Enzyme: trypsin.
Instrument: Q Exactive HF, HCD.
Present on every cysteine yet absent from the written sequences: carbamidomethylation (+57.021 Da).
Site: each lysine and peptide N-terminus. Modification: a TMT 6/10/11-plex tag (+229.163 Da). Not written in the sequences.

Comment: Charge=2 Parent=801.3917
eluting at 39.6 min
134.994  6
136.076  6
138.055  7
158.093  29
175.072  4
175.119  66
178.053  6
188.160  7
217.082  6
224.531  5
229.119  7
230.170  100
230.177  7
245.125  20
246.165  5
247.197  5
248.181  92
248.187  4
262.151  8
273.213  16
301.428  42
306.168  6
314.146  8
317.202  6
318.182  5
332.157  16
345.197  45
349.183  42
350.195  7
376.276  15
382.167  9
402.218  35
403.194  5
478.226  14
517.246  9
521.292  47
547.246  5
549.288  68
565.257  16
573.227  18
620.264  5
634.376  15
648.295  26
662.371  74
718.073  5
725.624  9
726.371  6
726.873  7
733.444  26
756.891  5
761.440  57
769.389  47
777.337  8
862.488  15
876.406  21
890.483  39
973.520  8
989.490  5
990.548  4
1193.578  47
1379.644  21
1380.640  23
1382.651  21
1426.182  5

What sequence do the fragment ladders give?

The neutral mass is 1600.769 Da for the 2+ precursor at m/z 801.3917.

y series, reading in from the C-terminus, initial value water plus a proton (19.018):
y1 175.119: +156.101 = R
y2 262.151: +87.032 = S
y3 349.183: +87.032 = S
y4 478.226: +129.043 = E
y5 565.257: +87.031 = S
Mass difference, last y ion to MH+: 1036.52 = residues left unassigned

b series, N-terminal end first, starting from the mass of a proton (1.007):
b1 345.197: +344.190 = D with the terminal +229.16
b2 402.218: +57.021 = G
b3 549.288: +147.070 = F
b4 662.371: +113.083 = L/I
b5 761.440: +99.069 = V
b6 890.483: +129.043 = E

b 890.483 plus y 565.257 differs from the neutral mass plus two protons by 147.04 = M(+15.99)

The peptide matched here is DGFLVEM(ox)SESSR; its mass is calculated as 1600.761 Da. Note that the steps do not separate L from I.

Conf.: very strong
Identified fragments:
ion	m/z
y(1)-NH3+	158.093
internal SS	175.072
y(1)+	175.119
internal SE	217.082
internal VE	229.119
intact tag	230.170
y(2)-NH3+	245.125
y(2)+	262.151
a(1)+	317.202
internal GFL	318.182
y(3)-NH3+	332.157
b(1)+	345.197
y(3)+	349.183
b(2)+	402.218
y(4)+	478.226
a(3)+	521.292
y(5)-H2O+	547.246
b(3)+	549.288
y(5)+	565.257
a(4)+	634.376
y(6)-CH4SO+	648.295
b(4)+	662.371
a(5)+	733.444
b(5)+	761.440
precursor-CH4SO++	769.389
y(7)-CH4SO+	777.337
a(6)+	862.488
y(8)-CH4SO+	876.406
b(6)+	890.483
b(7)-CH4SO+	973.520
y(9)-CH4SO+	989.490
y(11)-CH4SO+	1193.578